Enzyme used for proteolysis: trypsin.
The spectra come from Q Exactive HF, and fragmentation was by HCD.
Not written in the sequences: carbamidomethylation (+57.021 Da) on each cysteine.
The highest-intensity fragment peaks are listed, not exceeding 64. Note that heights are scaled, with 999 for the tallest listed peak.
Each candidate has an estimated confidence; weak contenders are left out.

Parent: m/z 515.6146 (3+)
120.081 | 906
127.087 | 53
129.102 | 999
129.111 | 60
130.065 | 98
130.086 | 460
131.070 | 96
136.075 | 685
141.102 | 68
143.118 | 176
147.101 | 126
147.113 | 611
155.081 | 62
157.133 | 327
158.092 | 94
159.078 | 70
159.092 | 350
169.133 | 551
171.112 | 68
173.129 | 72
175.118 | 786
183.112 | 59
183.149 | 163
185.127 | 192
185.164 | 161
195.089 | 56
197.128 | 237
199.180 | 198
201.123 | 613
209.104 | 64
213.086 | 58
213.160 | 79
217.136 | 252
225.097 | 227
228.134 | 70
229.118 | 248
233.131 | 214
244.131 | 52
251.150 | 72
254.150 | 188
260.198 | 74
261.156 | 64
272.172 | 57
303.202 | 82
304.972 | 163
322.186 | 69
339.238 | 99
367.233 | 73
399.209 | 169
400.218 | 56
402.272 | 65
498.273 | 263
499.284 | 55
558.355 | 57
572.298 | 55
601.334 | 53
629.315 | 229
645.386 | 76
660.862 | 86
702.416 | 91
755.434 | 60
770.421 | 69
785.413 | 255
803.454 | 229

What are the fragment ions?
m/z 129.10: y1-18
m/z 130.09: y1-17
m/z 147.11: y1
m/z 201.12: a2
m/z 229.12: b2
m/z 244.13: int(SGV)
m/z 254.15: int(PVG)
m/z 303.20: y3
m/z 367.23: int(PVGL)
m/z 402.27: y4
m/z 558.36: y6
m/z 601.33: y13-18^2
m/z 645.39: y7
m/z 702.42: y8
m/z 803.45: y9

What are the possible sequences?
  VEPVGLM[+15.9949]TGSGVVGVK 99%

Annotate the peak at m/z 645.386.
The peak at m/z 645.386 comes from y7, that is, the last 7 residues (SGVVGVK), charge 1+.

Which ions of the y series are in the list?
y1, y3, y4, y6, y7, y8 and y9.